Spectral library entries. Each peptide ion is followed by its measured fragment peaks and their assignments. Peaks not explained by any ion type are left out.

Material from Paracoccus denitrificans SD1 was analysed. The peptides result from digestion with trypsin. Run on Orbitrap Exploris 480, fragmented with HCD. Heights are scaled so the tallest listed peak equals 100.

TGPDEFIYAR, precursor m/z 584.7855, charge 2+
84.045 (13.6) [immonium E-H2O]
86.097 (53.3) [immonium L/I]
102.056 (19.3) [immonium E]
120.081 (9.8) [immonium F]
127.087 (21.9) [int GP-CO]
131.082 (25.2) [a2]
136.076 (18.5) [immonium Y]
155.081 (11.5) [int GP]
158.093 (6.7) [y1-NH3]
159.076 (28.2) [b2]
175.119 (53.0) [y1]
185.092 (21.5) [int PD-CO]
213.087 (66.5) [int PD]
246.156 (18.5) [y2]
270.108 (23.0) [int GPD]
342.129 (29.9) [int PDE]
353.145 (5.8) [b4-H2O]
371.154 (10.5) [b4]
392.193 (6.5) [y3-NH3]
399.152 (7.4) [int GPDE]
409.219 (63.7) [y3]
482.190 (7.0) [b5-H2O]
489.195 (13.5) [int PDEF]
496.744 (10.6) [y8-H2O^2]
505.751 (88.4) [y8^2]
522.304 (70.6) [y4]
534.264 (11.8) [y9^2]
575.781 (9.5) [parent-H2O^2]
669.371 (100.0) [y5]
780.401 (10.0) [y6-H2O]
798.414 (75.8) [y6]
895.425 (7.1) [y7-H2O]
913.440 (88.9) [y7]
1010.492 (31.5) [y8]
1067.507 (14.4) [y9]
Reliability: high

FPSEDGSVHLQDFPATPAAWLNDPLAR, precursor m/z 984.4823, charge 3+
217.133 (11.5) [a2]
240.134 (12.2) [int PAA]
242.150 (4.9) [int LQ]
245.128 (8.3) [b2]
252.134 (8.9) [int PAT-H2O]
270.144 (14.3) [int PAT]
332.162 (4.1) [b3]
426.213 (5.7) [int PAAW]
429.159 (4.6) [int PSED]
456.293 (71.2) [y4]
478.708 (7.6) [b9^2]
571.320 (5.7) [y5]
576.233 (3.7) [b5]
599.276 (5.6) [b11^2]
612.331 (25.7) [y11^2]
647.788 (5.0) [b12-H2O^2]
656.793 (36.8) [b12^2]
662.855 (6.1) [y12^2]
685.363 (23.3) [y6]
730.329 (16.0) [b13^2]
738.384 (3.8) [y14-NH3^2]
746.904 (6.0) [y14^2]
747.400 (6.1) [y14^2 13C]
778.853 (5.1) [b14^2]
798.446 (29.7) [y7]
814.371 (10.4) [b15^2]
855.892 (10.3) [b16-H2O^2]
864.900 (7.0) [b16^2]
956.404 (9.2) [b9]
1055.562 (26.7) [y9]
1069.488 (11.3) [b10]
1126.601 (14.9) [y10]
1197.553 (5.9) [b11]
1223.653 (100.0) [y11]
1294.572 (4.0) [b12-H2O]
1312.581 (21.3) [b12]
1324.700 (14.6) [y12]
1395.741 (7.7) [y13]
1431.651 (4.0) [a13]
1441.635 (4.3) [b13-H2O]
1442.647 (4.6) [b13-H2O 13C]
1459.649 (29.2) [b13]
1492.792 (28.6) [y14]
1627.752 (6.4) [b15]
1639.861 (4.6) [y15]
1710.770 (7.4) [b16-H2O]
1728.778 (11.2) [b16]
1729.780 (13.3) [b16 13C]
Reliability: high

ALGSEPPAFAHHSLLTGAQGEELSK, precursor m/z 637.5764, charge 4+
185.129 (56.3) [b2]
227.102 (11.8) [int EP]
234.145 (29.5) [y2]
242.150 (26.9) [b3]
256.092 (21.5) [int GSE-H2O]
274.103 (8.4) [int GSE]
347.229 (15.2) [y3]
386.695 (16.3) [y7-H2O^2]
440.213 (11.9) [b5-H2O]
476.272 (16.3) [y4]
605.314 (10.7) [y5]
621.314 (11.2) [int PPAFAH]
662.335 (100.0) [y6]
697.361 (37.7) [y20^3]
708.359 (7.7) [b14^2]
723.365 (8.0) [b8]
773.369 (36.3) [y7-NH3]
790.393 (28.0) [y7]
861.433 (20.1) [y8]
918.453 (41.5) [y9]
997.011 (26.7) [y19^2]
1019.502 (34.3) [y10]
1036.537 (9.4) [y20-H2O^2]
1045.540 (37.6) [y20^2]
1132.584 (14.2) [y11]
1332.696 (8.5) [y13]
Reliability: high